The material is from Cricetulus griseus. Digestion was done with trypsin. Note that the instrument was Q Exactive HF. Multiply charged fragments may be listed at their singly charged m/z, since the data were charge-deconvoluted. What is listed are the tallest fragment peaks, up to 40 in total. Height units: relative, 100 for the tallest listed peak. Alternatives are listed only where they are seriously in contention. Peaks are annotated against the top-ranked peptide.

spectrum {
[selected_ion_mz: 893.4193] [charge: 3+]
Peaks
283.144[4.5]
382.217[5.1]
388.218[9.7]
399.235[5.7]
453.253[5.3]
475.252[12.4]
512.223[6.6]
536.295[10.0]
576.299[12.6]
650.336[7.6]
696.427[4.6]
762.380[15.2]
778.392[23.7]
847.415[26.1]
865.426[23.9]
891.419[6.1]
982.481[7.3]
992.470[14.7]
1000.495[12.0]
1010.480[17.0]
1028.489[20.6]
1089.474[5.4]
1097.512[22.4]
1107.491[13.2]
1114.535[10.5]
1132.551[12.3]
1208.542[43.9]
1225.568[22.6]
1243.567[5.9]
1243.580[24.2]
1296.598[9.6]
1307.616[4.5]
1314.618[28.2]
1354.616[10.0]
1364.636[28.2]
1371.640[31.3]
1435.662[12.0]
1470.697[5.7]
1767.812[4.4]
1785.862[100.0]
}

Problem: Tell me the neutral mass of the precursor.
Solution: Using (m/z − 1.00728) × 3, the mass is 2677.236 Da.

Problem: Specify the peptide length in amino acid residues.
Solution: Its length is 24 residues.

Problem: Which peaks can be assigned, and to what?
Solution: [(1208.542, "y11+"), (1371.640, "b12+"), (1314.618, "b11+"), (1364.636, "y13+"), (847.415, "b7-H2O+"), (1243.580, "b10+"), (865.426, "b7+"), (778.392, "b6+"), (1225.568, "b10-H2O+"), (1097.512, "b9-H2O+"), (1028.489, "b8+"), (1010.480, "b8-H2O+"), (762.380, "y7+"), (992.470, "y9+"), (1107.491, "y10+"), (576.299, "y6+"), (475.252, "y5+"), (1435.662, "y14+"), (1000.495, "a8+"), (1354.616, "b12-NH3+"), (536.295, "b4+"), (388.218, "y4+"), (1296.598, "b11-H2O+"), (650.336, "b5+"), (891.419, "y8+"), (1470.697, "b13+"), (399.235, "b3+"), (1089.474, "y10-H2O+"), (1307.616, "y12+")]

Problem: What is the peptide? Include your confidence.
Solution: RIEHNQSYSQAGVTDTEWTSGPSK
Reliability: 0.99

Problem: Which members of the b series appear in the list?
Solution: b3, b4, b5, b6, b7, b8, b10, b11, b12 and b13.